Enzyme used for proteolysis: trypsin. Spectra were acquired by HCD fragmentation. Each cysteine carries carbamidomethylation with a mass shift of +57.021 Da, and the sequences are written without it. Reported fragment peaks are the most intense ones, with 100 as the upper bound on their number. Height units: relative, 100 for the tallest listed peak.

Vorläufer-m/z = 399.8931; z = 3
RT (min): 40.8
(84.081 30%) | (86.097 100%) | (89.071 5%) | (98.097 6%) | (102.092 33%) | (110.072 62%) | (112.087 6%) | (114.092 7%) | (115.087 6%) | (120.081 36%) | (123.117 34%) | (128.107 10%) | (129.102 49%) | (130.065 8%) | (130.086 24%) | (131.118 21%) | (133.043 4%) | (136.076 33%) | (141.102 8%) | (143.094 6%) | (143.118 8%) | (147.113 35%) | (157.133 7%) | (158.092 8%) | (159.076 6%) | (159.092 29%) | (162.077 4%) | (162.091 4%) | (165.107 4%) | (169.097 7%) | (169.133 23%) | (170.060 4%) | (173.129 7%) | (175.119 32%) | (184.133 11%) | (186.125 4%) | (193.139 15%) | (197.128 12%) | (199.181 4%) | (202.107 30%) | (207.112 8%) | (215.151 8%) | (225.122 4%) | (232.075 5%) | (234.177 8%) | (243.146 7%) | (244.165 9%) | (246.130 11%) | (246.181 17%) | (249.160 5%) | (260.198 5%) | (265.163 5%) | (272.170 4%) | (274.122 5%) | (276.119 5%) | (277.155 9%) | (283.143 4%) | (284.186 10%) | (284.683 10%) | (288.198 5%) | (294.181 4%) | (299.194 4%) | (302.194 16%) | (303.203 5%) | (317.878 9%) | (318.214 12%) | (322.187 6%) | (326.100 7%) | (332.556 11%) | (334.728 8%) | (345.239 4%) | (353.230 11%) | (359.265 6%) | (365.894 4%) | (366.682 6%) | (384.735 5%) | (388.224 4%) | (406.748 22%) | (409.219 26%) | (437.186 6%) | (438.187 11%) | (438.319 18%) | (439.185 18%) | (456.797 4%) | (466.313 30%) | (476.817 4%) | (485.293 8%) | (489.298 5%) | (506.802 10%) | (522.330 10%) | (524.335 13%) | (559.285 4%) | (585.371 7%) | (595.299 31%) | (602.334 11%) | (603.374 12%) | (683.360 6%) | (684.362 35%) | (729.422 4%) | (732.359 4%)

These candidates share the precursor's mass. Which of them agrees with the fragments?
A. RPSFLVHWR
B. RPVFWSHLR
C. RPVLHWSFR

(C)
Matched fragment ions of the b and y series: 1 for A, 3 for B and 10 for C.

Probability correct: 0.99
Identified fragments: 175.119 -> y(1)+, 322.187 -> y(2)+, 409.219 -> y(3)+, 595.299 -> y(4)+, 732.359 -> y(5)+, 366.682 -> y(5)++, 353.230 -> b(3)+, 466.313 -> b(4)+, 603.374 -> b(5)+, 302.194 -> b(5)++, 158.092 -> y(1)-NH3+, 438.319 -> a(4)+, 86.097 -> immonium L/I, 110.072 -> immonium H, 112.087 -> immonium R-NH3, 120.081 -> immonium F, 159.092 -> immonium W